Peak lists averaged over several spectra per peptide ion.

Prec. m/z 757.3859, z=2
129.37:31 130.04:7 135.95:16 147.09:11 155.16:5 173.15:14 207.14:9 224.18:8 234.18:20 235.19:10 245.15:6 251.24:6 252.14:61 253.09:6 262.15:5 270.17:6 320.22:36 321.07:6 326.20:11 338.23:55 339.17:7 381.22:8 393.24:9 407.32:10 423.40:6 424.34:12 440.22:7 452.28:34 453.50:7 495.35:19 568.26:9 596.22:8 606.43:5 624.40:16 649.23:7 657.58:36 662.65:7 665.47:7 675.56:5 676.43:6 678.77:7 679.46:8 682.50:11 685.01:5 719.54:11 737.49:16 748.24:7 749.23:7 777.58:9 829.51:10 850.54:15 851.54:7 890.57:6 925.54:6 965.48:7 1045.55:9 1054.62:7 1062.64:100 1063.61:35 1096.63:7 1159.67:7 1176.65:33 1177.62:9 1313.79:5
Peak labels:
147.09: y1
173.15: a2
234.18: y2
320.22: b3-H2O
338.23: b3
381.22: y3
424.34: a4
452.28: b4
495.35: y4
606.43: y5-H2O
624.40: y5
657.58: y11 2+
737.49: y6
777.58: b7
850.54: y7
851.54: y7 isotope
890.57: b8
965.48: y8
1045.55: y9-NH3
1062.64: y9
1063.61: y9 isotope
1159.67: y10-NH3
1176.65: y10
1177.62: y10 isotope
1313.79: y11
Rank 1: SIHNPDILENFSK
Conf.: 99%
Modifications: none | Chemical formula: C67H104N18O22 | Calculated monoisotopic mass: 1512.7573 Da

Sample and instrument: Origin (species): Zea mays. Fragmentation was done with HCD. MS2 resolution: low (0.5 m/z tolerance).